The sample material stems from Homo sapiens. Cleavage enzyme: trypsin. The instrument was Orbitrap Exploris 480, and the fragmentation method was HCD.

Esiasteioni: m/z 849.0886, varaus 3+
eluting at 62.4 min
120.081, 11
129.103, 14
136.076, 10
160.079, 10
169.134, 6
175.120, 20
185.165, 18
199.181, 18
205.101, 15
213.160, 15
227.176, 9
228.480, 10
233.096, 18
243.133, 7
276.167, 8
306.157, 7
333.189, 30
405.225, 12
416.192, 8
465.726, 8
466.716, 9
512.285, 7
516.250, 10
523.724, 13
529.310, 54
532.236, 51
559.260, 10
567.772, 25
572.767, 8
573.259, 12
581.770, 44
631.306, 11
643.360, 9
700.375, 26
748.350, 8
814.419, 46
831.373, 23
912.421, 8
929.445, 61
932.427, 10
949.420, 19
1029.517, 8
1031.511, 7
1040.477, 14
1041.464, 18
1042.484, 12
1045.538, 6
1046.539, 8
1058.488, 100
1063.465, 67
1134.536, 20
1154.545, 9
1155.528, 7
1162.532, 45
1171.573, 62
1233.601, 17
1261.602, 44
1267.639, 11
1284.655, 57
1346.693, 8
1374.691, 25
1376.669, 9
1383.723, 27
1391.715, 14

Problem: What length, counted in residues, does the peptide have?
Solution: Its length is 23 residues.

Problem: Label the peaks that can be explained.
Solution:
* 120.08 = Imm-F
* 175.12 = y1
* 185.17 = VL-CO internal
* 199.18 = LI-CO internal
* 205.10 = a2
* 213.16 = VL internal
* 227.18 = LI internal
* 233.10 = b2
* 243.13 = IE internal
* 276.17 = y2
* 333.19 = y3
* 512.29 = y5-NH3
* 523.72 = b9-NH3(2+)
* 529.31 = y5
* 532.24 = b9(2+)
* 572.77 = b10-H2O(2+)
* 573.26 = b10-NH3(2+)
* 581.77 = b10(2+)
* 631.31 = b11(2+)
* 643.36 = y6
* 700.38 = y7
* 748.35 = b6
* 814.42 = y8
* 912.42 = y9-NH3
* 929.45 = y9
* 949.42 = b8
* 1040.48 = y10-H2O
* 1041.46 = y10-NH3
* 1058.49 = y10
* 1063.47 = b9
* 1134.54 = a10
* 1154.55 = y11-NH3
* 1162.53 = b10
* 1171.57 = y11
* 1233.60 = a11
* 1261.60 = b11
* 1267.64 = y12-NH3
* 1284.66 = y12
* 1346.69 = a12
* 1374.69 = b12
* 1383.72 = y13

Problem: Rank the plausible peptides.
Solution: {"MTPRFDSNNVVLIEDNGNPVGTR": "99%"}

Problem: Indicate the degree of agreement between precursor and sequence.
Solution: Referenced to the computed m/z of 849.0870, the error is +1.9 ppm.

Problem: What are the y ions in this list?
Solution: y1, y2, y3, y5, y6, y7, y8, y9, y10, y11, y12 and y13.

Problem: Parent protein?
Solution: Large ribosomal subunit protein uL14m (MRPL14, Q6P1L8), residues 96 to 118.

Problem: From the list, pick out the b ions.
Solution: b2, b6, b8, b9, b10, b11 and b12.